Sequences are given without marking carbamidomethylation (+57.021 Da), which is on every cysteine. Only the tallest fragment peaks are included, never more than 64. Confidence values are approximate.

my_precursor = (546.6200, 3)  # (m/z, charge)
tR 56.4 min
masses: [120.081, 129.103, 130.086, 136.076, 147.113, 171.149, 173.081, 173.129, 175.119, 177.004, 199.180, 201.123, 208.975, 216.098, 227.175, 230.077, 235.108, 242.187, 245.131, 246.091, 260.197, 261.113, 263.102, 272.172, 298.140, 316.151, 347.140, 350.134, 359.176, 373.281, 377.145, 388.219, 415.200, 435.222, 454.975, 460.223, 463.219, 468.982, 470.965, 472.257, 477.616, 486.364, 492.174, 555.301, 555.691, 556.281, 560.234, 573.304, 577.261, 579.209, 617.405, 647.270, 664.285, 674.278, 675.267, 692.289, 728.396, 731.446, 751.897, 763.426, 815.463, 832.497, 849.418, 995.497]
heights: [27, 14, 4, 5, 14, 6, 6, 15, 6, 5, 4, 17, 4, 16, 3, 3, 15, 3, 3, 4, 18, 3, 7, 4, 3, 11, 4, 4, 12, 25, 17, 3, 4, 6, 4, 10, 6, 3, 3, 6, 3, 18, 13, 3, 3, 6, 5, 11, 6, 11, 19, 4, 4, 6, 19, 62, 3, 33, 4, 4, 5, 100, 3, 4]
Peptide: LSDFNDITNMLLLK as its M+1 isotope (probable) or LSDFN(+0.98)DITNMLLLK (outside chance)
Deamidation and a 13C precursor both add about 1 Da.
PTMs: none | Calculated mass: 1635.8542 Da | Explained intensity: 82% | Source protein: DNA-dependent protein kinase catalytic subunit (PRKDC, P78527) | Location: 3656-3669 | Neutral mass: 1636.838 Da (M+1 peak) | Order not shown by the fragments: L1-S2
Marked peaks for the first candidate: 147.113 (y1), 260.197 (y2), 373.281 (y3), 486.364 (y4), 617.405 (y5), 731.446 (y6), 832.497 (y7), 201.123 (b2), 316.151 (b3), 463.219 (b4), 577.261 (b5), 692.289 (b6), 129.103 (y1-H2O), 130.086 (y1-NH3), 242.187 (y2-H2O), 815.463 (y7-NH3), 298.140 (b3-H2O), 560.234 (b5-NH3), 674.278 (b6-H2O), 675.267 (b6-NH3), 173.129 (a2), 435.222 (a4), 199.180 (int. LL-CO), 216.098 (int. TN), 227.175 (int. LL), 230.077 (int. ND), 235.108 (int. DF-CO), 245.131 (int. ML), 246.091 (int. NM), 263.102 (int. DF), 347.140 (int. TNM), 350.134 (int. SDF), 359.176 (int. NML), 377.145 (int. DFN), 460.223 (int. ITNM), 472.257 (int. NMLL), 492.174 (int. DFND), 120.081 (immonium F)

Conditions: Sample organism: Homo sapiens. Digestion enzyme: trypsin. Note that fragmentation was by HCD.